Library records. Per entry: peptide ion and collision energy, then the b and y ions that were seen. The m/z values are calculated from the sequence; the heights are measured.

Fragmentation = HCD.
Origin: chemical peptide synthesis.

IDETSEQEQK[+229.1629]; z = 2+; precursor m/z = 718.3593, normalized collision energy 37
• (229.118 66%) (b2)
• (358.161 23%) (b3)
• (376.276 100%) (y1)
• (459.209 12%) (b4)
• (504.334 87%) (y2)
• (633.377 76%) (y3)
• (761.435 49%) (y4)
• (890.478 22%) (y5)
• (977.510 32%) (y6)

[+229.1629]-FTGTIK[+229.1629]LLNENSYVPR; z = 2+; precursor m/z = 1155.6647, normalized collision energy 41
• (175.119 46%) (y1)
• (272.172 100%) (y2)
• (371.240 17%) (y3)
• (377.239 85%) (b1)
• (478.286 30%) (b2)
• (534.303 24%) (y4)
• (535.308 35%) (b3)
• (621.336 21%) (y5)
• (636.355 71%) (b4)
• (666.936 25%) (b8(2+))
• (723.958 13%) (b9(2+))
• (735.378 73%) (y6)
• (749.440 31%) (b5)
• (781.449 9%) (y11(2+))
• (788.479 27%) (b10(2+))
• (845.501 56%) (b11(2+))
• (864.421 18%) (y7)
• (889.017 50%) (b12(2+))
• (967.549 8%) (y15(2+))
• (970.548 10%) (b13(2+))
• (978.464 24%) (y8)
• (1020.083 8%) (b14(2+))
• (1091.548 29%) (y9)
• (1106.697 33%) (b6)
• (1204.632 25%) (y10)
• (1219.781 15%) (b7)

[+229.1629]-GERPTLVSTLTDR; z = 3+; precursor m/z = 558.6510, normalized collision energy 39
• (175.119 100%) (y1)
• (286.671 22%) (b3(2+))
• (290.146 3%) (y2)
• (385.722 3%) (b5(2+))
• (391.194 8%) (y3)
• (416.234 10%) (b2)
• (442.264 8%) (b6(2+))
• (491.798 7%) (b7(2+))
• (504.278 9%) (y4)
• (535.314 13%) (b8(2+))
• (572.335 12%) (b3)
• (585.838 40%) (b9(2+))
• (605.325 13%) (y5)
• (629.859 4%) (y11(2+))
• (642.380 19%) (b10(2+))
• (692.357 44%) (y6)
• (692.904 9%) (b11(2+))
• (694.381 3%) (y12(2+))
• (750.417 47%) (b12(2+))
• (791.426 25%) (y7)
• (904.510 9%) (y8)
• (1005.557 4%) (y9)
• (1102.610 16%) (y10)

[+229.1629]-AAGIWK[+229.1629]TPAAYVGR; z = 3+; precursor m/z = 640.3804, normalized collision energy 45
• (175.119 73%) (y1)
• (232.140 19%) (y2)
• (301.207 61%) (b1)
• (331.209 14%) (y3)
• (372.244 37%) (b2)
• (429.266 100%) (b3)
• (494.272 13%) (y4)
• (542.350 75%) (b4)
• (543.347 59%) (b6(2+))
• (565.309 18%) (y5)
• (593.871 40%) (b7(2+))
• (596.356 4%) (y9(2+))
• (636.346 10%) (y6)
• (642.397 5%) (b8(2+))
• (677.916 36%) (b9(2+))
• (689.396 8%) (y10(2+))
• (713.435 18%) (b10(2+))
• (728.429 26%) (b5)
• (733.399 76%) (y7)
• (774.448 4%) (y12(2+))
• (794.966 3%) (b11(2+))
• (809.967 4%) (y13(2+))
• (834.447 26%) (y8)
• (1191.705 9%) (y9)
• (1377.784 7%) (y10)

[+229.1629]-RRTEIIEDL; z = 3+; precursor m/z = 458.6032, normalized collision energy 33
• (132.102 31%) (y1)
• (247.129 14%) (y2)
• (386.735 20%) (b4(2+))
• (443.277 20%) (b5(2+))
• (499.819 23%) (b6(2+))
• (564.340 56%) (b7(2+))
• (621.854 100%) (b8(2+))

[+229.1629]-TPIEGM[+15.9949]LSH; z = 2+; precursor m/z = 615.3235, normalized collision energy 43
• (156.077 100%) (y1)
• (243.109 31%) (y2)
• (331.218 48%) (b1)
• (356.193 4%) (y3)
• (428.271 2%) (b2)
• (541.355 24%) (b3)
• (670.397 22%) (b4)
• (727.419 57%) (b5)
• (874.454 8%) (b6)

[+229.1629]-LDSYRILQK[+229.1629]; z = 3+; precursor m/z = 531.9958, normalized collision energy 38
• (343.254 20%) (b1)
• (376.276 100%) (y1)
• (432.742 33%) (b5(2+))
• (443.805 13%) (y5(2+))
• (458.281 67%) (b2)
• (489.285 13%) (b6(2+))
• (504.334 73%) (y2)
• (525.337 13%) (y6(2+))
• (545.313 33%) (b3)
• (568.853 80%) (y7(2+))
• (617.418 40%) (y3)
• (626.367 13%) (y8(2+))
• (708.377 13%) (b4)
• (730.502 20%) (y4)

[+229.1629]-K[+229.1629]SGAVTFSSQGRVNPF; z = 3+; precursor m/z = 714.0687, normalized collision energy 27
• (166.086 5%) (y1)
• (263.139 89%) (y2)
• (294.218 8%) (b1(2+))
• (337.734 7%) (b2(2+))
• (366.244 11%) (b3(2+))
• (377.182 11%) (y3)
• (401.763 54%) (b4(2+))
• (451.297 100%) (b5(2+))
• (496.251 2%) (y9(2+))
• (501.821 93%) (b6(2+))
• (569.786 2%) (y10(2+))
• (575.355 56%) (b7(2+))
• (587.428 3%) (b1)
• (618.871 49%) (b8(2+))
• (632.352 4%) (y5)
• (662.387 18%) (b9(2+))
• (689.373 17%) (y6)
• (726.417 17%) (b10(2+))
• (754.927 6%) (b11(2+))
• (802.519 6%) (b4)
• (817.432 8%) (y7)
• (832.978 6%) (b12(2+))
• (882.512 7%) (b13(2+))
• (901.587 7%) (b5)
• (904.464 17%) (y8)
• (939.534 47%) (b14(2+))
• (991.496 34%) (y9)
• (1002.635 4%) (b6)
• (1138.564 17%) (y10)
• (1239.612 19%) (y11)
• (1338.680 4%) (y12)

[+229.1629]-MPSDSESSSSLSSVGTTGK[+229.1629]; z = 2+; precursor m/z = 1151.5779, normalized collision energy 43
• (361.211 100%) (b1)
• (376.276 28%) (y1)
• (433.297 42%) (y2)
• (458.263 5%) (b2)
• (534.345 34%) (y3)
• (545.295 5%) (b3)
• (635.393 17%) (y4)
• (660.322 60%) (b4)
• (692.414 45%) (y5)
• (747.354 8%) (b5)
• (791.482 16%) (y6)
• (876.397 13%) (b6)
• (878.514 11%) (y7)
• (963.429 4%) (b7)
• (965.547 18%) (y8)
• (1050.461 5%) (b8)
• (1078.631 5%) (y9)
• (1137.493 5%) (b9)
• (1224.525 4%) (b10)
• (1252.695 3%) (y11)
• (1424.641 2%) (b12)

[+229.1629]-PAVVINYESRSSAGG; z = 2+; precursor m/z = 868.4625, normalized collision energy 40
• (133.061 5%) (y2)
• (204.098 4%) (y3)
• (398.260 93%) (b2)
• (497.328 100%) (b3)
• (534.263 7%) (y6)
• (596.397 78%) (b4)
• (621.295 57%) (y7)
• (679.885 6%) (b10(2+))
• (709.481 28%) (b5)
• (750.338 9%) (y8)
• (823.524 36%) (b6)
• (913.401 10%) (y9)
• (986.587 8%) (b7)
• (1027.444 14%) (y10)
• (1115.630 5%) (b8)
• (1140.528 18%) (y11)
• (1239.596 21%) (y12)
• (1338.665 13%) (y13)
• (1409.702 9%) (y14)

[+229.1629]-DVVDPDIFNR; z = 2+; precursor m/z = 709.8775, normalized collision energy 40
• (175.119 57%) (y1)
• (289.162 10%) (y2)
• (345.197 100%) (b1)
• (436.230 9%) (y3)
• (444.266 48%) (b2)
• (543.334 23%) (b3)
• (549.314 93%) (y4)
• (658.361 89%) (b4)
• (664.341 2%) (y5)
• (761.394 95%) (y6)
• (870.441 31%) (b6)
• (876.421 2%) (y7)
• (975.489 2%) (y8)
• (983.525 3%) (b7)
• (1074.558 4%) (y9)

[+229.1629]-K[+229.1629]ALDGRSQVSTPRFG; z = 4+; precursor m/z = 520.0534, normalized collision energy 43
• (223.108 23%) (y2)
• (238.634 3%) (y4(2+))
• (294.218 21%) (b1(2+))
• (329.736 16%) (b2(2+))
• (367.238 15%) (b6(3+))
• (379.209 3%) (y3)
• (386.278 16%) (b3(2+))
• (396.248 3%) (b7(3+))
• (438.935 14%) (b8(3+))
• (443.792 100%) (b4(2+))
• (471.957 8%) (b9(3+))
• (472.302 24%) (b5(2+))
• (476.262 45%) (y4)
• (500.968 16%) (b10(3+))
• (534.651 16%) (b11(3+))
• (567.002 7%) (b12(3+))
• (567.804 6%) (y10(2+))
• (577.309 26%) (y5)
• (587.428 6%) (b1)
• (593.869 27%) (b7(2+))
• (596.315 100%) (y11(2+))
• (653.829 4%) (y12(2+))
• (657.898 6%) (b8(2+))
• (664.341 64%) (y6)
• (707.433 2%) (b9(2+))
• (745.889 11%) (y14(2+))
• (750.949 8%) (b10(2+))
• (763.410 26%) (y7)
• (801.472 4%) (b11(2+))
• (886.576 5%) (b4)
• (891.468 8%) (y8)
• (978.500 14%) (y9)

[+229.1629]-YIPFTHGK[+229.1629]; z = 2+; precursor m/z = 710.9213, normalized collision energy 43
• (336.206 2%) (y4(2+))
• (376.276 14%) (y1)
• (393.234 100%) (b1)
• (409.740 2%) (y5(2+))
• (433.297 44%) (y2)
• (458.266 4%) (y6(2+))
• (506.318 34%) (b2)
• (570.356 23%) (y3)
• (603.370 1%) (b3)
• (671.404 15%) (y4)
• (750.439 2%) (b4)
• (818.472 6%) (y5)
• (851.486 3%) (b5)
• (915.525 26%) (y6)
• (1028.609 3%) (y7)